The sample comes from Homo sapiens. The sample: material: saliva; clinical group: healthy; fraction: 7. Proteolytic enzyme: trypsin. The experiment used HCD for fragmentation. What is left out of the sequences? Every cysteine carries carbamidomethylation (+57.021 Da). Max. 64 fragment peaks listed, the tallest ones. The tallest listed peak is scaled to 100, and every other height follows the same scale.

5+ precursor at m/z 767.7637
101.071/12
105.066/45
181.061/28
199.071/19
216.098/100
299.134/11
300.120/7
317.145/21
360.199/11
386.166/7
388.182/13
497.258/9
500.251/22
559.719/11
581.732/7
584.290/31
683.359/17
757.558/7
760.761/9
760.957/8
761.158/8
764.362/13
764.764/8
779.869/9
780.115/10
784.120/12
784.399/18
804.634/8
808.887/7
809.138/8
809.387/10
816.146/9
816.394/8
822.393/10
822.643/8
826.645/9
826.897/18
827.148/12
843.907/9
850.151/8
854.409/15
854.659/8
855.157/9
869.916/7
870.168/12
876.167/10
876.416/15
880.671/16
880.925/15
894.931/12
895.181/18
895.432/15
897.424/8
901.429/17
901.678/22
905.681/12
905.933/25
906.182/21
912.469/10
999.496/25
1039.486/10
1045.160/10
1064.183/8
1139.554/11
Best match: SQTSQAVTGGHTQIQ(+0.98)AGSHTETVEQDRSQTVSHGGAR (prob. 25%) or SQTSQAVTGGHTQ(+0.98)IQAGSHTETVEQDRSQTVSHGGAR (prob. 25%) or SQTSQ(+0.98)AVTGGHTQIQAGSHTETVEQDRSQTVSHGGAR (prob. 25%)
Too few site-determining ions to place the modification firmly.
Precursor neutral mass: 3833.782 Da
Fragment ions (top candidate): 101.071 -> immonium Q; 199.071 -> b2-NH3+; 216.098 -> b2+; 299.134 -> b3-H2O+; 300.120 -> b3-NH3+; 317.145 -> b3+; 360.199 -> y4+; 386.166 -> b4-H2O+; 388.182 -> internal-TSQA; 497.258 -> y5+; 500.251 -> y10++; 584.290 -> y6+; 683.359 -> y7+; 764.362 -> y14++; 784.399 -> y8+; 895.432 -> y9-NH3+; 912.469 -> y9+; 999.496 -> y10+; 1039.486 -> y19-NH3++; 1045.160 -> y30+++